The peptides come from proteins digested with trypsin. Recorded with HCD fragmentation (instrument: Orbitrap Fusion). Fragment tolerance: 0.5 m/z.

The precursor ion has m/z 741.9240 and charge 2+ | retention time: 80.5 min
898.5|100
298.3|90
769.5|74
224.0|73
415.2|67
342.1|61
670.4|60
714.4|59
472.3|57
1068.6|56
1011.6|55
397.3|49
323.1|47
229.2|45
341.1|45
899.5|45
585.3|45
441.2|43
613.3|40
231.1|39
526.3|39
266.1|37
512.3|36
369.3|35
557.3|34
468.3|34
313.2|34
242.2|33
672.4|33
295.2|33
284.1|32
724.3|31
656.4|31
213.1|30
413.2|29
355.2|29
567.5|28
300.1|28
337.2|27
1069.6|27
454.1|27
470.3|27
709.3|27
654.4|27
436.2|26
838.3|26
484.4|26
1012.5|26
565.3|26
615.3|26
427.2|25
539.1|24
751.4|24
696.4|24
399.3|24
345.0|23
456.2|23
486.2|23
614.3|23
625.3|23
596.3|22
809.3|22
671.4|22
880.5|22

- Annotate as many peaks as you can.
  231.1 y2 +VL | 415.2 y4 +PS | 472.3 y5 +G | 585.3 y6 +L | 714.4 y7 +E | 298.3 b3 +LAL | 397.3 b4 +V | 526.3 b5 +E | 613.3 b6 +S | 670.4 b7 +G | 769.5 b8 +V | 898.5 b9 +E | 1011.6 b10 +L | 1068.6 b11 +G | 300.1 y3-H2O | 696.4 y7-H2O | 596.3 b6-NH3 | 751.4 b8-H2O | 880.5 b9-H2O | 369.3 a4 | 671.4 b7 iso1 | 899.5 b9 iso1 | 1012.5 b10 iso1 | 1069.6 b11 iso1

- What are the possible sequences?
  LALVESGVELGPSVL [0.99]

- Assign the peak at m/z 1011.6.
  m/z 1011.6 corresponds to b10, i.e. the first 10 residues (LALVESGVEL), charge 1+.

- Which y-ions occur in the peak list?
  y2, y4, y5, y6 and y7.

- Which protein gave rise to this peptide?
  NADPH--cytochrome P450 reductase 2 (ATR2, Q9SUM3), residues 583 to 597 (shared; other genes: 3).

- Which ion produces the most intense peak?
  It is b9 at m/z 898.5: the first 9 residues (LALVESGVE), charge 1+.